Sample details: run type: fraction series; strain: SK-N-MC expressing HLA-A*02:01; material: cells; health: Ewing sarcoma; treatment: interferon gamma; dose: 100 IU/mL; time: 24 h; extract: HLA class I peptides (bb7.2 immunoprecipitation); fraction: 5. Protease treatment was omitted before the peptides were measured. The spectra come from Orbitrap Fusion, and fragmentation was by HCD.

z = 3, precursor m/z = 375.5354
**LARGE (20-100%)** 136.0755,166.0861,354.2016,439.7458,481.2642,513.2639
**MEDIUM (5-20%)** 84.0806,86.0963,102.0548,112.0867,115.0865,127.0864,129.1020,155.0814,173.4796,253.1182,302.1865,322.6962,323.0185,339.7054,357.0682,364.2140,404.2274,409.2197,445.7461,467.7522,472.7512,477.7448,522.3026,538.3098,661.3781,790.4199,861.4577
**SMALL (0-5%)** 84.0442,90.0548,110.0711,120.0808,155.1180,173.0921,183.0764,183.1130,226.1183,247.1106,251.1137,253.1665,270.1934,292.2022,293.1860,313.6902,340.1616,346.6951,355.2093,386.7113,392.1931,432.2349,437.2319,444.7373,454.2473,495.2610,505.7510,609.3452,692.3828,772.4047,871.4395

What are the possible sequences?
VM[Oxidation]AERLRYA
How sure: secure

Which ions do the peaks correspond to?
  513.26 y8^2+
  481.26 y8-64^2+
  439.75 y7^2+
  354.20 precursor-64^3+
  136.08 immonium Y
  86.10 immonium L/I
  404.23 y6^2+
  790.42 y6-17
  522.30 y4
  339.71 y5^2+
  112.09 immonium R-17
  661.38 y5-17
  409.22 y3
  102.05 immonium E
  861.46 y7-17
  253.12 y2
  84.04 immonium E-18
  247.11 b2
  392.19 y3-17
  90.05 y1
  183.11 b2-64
  270.19 internal RL

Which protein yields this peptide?
Probable E3 ubiquitin-protein ligase HERC1 (HERC1, Q15751), residues 4825 to 4833.

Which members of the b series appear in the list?
b2.